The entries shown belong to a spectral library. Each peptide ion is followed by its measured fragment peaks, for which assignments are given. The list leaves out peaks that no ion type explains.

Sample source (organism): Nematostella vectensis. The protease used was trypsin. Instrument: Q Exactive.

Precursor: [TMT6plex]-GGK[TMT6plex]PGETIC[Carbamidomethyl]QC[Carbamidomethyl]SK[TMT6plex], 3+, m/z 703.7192
133.043[8] <immonium C(cam)>, 230.169[100] <whole tag>, 376.274[15] <y1>, 463.306[21] <y2>,
623.336[24] <y3>, 673.473[14] <a3>, 701.468[22] <b3>, 734.367[6] <y4-NH3>,
751.394[15] <y4>, 911.423[29] <y5>, 956.590[13] <a6>, 984.585[38] <b6>,
1024.507[6] <y6>, 1057.638[15] <a7>, 1085.628[41] <b7>, 1125.555[6] <y7>,
1170.721[20] <a8>, 1198.716[25] <b8>, 1330.751[11] <a9>, 1358.746[13] <b9>,
1408.671[15] <y10>, 1458.813[6] <a10>, 1486.803[11] <b10>
Assignment confidence: 0.99

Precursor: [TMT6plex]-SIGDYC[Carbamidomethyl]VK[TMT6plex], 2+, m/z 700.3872
133.043[7] <immonium C(cam)>, 136.075[9] <immonium Y>, 230.169[100] <whole tag>, 289.206[10] <a1>,
317.201[35] <b1>, 376.274[47] <y1>, 402.290[11] <a2>, 412.275[3] <b2-H2O>,
430.285[14] <b2>, 475.343[15] <y2>, 487.307[7] <b3>, 602.333[54] <b4>,
635.373[14] <y3>, 737.401[3] <a5>, 765.395[9] <b5>, 798.435[43] <y4>,
897.430[8] <a6>, 913.461[6] <y5>, 925.425[21] <b6>, 970.483[25] <y6>,
996.496[3] <a7>, 1024.494[10] <b7>, 1083.568[12] <y7>
Assignment confidence: 0.99

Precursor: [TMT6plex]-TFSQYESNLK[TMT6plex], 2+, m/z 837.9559
230.169[100] <whole tag>, 303.221[9] <a1>, 331.216[26] <b1>, 376.274[69] <y1>,
450.289[6] <a2>, 478.285[12] <b2>, 489.358[11] <y2>, 565.316[12] <b3>,
603.401[8] <y3>, 665.381[7] <a4>, 690.432[20] <y4>, 693.374[18] <b4>,
819.475[11] <y5>, 828.444[6] <a5>, 856.437[11] <b5>, 982.537[13] <y6>,
985.479[15] <b6>, 1072.510[6] <b7>, 1110.596[6] <y7>, 1186.553[13] <b8>,
1197.626[12] <y8>, 1299.637[9] <b9>, 1344.695[10] <y9>
Assignment confidence: 0.99